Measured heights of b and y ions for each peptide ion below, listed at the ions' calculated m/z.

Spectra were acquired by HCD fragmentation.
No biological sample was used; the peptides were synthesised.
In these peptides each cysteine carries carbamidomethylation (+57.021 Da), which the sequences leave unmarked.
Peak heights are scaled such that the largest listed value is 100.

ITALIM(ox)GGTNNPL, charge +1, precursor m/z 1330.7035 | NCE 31
229.1547 58 y2
286.1761 50 b3
343.1976 13 y3
399.2602 100 b4
512.3442 33 b5
659.3796 24 b6
672.3311 15 y7
716.4011 17 b7
773.4226 14 b8
819.3665 23 y8
874.4703 11 b9
1102.5562 24 b11

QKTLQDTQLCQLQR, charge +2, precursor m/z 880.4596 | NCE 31
175.1190 22 y1
257.1608 17 b2
303.1775 20 y2
358.2085 28 b3
416.2616 17 y3
471.2926 10 b4
544.3202 20 y4
599.3511 5 b5
645.3170 2 y10 2+
701.8590 3 y11 2+
704.3508 52 y5
714.3781 8 b6
752.3828 3 y12 2+
815.4258 3 b7
816.4303 23 y13 2+
817.4349 42 y6
943.4843 3 b8
945.4935 38 y7
1046.5411 75 y8
1056.5684 5 b9
1161.5681 97 y9
1289.6267 83 y10
1402.7107 43 y11
1503.7584 100 y12

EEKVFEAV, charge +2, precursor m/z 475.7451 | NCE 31
118.0863 100 y1
189.1234 49 y2
259.0925 3 b2
318.1660 2 y3
387.1874 4 b3
486.2558 10 b4
633.3243 7 b5
692.3978 8 y6
762.3668 11 b6
833.4039 7 b7

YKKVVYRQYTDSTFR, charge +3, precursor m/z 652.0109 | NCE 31
175.1190 5 y1
292.1656 15 b2
420.2605 2 b3
510.2671 14 y4
519.3289 4 b4
587.2860 2 y9 2+
618.3973 1 b5
625.2940 2 y5
668.8177 9 y10 2+
718.3519 27 y11 2+
722.8828 1 b11 2+
726.3417 3 y6
767.8860 52 y12 2+
831.9335 100 y13 2+
889.4050 1 y7
895.9810 5 y14 2+
1017.4636 2 y8

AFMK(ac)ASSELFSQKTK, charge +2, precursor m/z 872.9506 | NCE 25
147.1128 4 y1
219.1128 21 b2
248.1605 17 y2
350.1533 13 b3
376.2554 13 y3
504.3140 8 y4
520.2588 33 b4
591.3461 21 y5
678.3279 6 b6
698.3776 40 y12 2+
738.4145 26 y6
763.8978 100 y13 2+
837.4320 16 y14 2+
851.4985 17 y7
980.5411 13 y8
1007.4866 20 b9
1067.5731 22 y9
1154.6052 92 y10
1225.6423 84 y11
1395.7478 22 y12
1526.7883 7 y13
1598.7883 6 b14

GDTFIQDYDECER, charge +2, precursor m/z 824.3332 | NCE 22
175.1190 3 y1
274.1034 11 b3
304.1616 2 y2
421.1718 28 b4
464.1922 8 y3
534.2559 34 b5
557.7089 5 y8 2+
593.2348 7 y4
614.2510 9 y9 2+
662.3144 12 b6
687.7852 13 y10 2+
708.2617 18 y5
738.3090 10 y11 2+
777.3414 5 b7
871.3251 21 y6
940.4047 5 b8
986.3520 52 y7
1055.4316 2 b9
1114.4105 100 y8
1184.4742 2 b10
1227.4946 36 y9
1374.5631 4 y10

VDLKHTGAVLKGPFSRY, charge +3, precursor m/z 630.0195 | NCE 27
182.0812 5 y1
215.1026 10 b2
363.6821 5 y6 2+
411.7271 5 b8 2+
427.7296 25 y7 2+
461.2613 20 b9 2+
484.2716 10 y8 2+
517.8033 15 b10 2+
572.2827 5 y4
581.8508 25 b11 2+
597.8351 5 y11 2+
610.3615 20 b12 2+
648.3589 20 y12 2+
669.3355 30 y5
716.8884 65 y13 2+
726.3569 100 y6
780.9359 10 y14 2+
822.4468 10 b8
837.4779 5 y15 2+
854.4519 25 y7
921.5153 15 b9
967.5359 10 y8
1034.5994 20 b10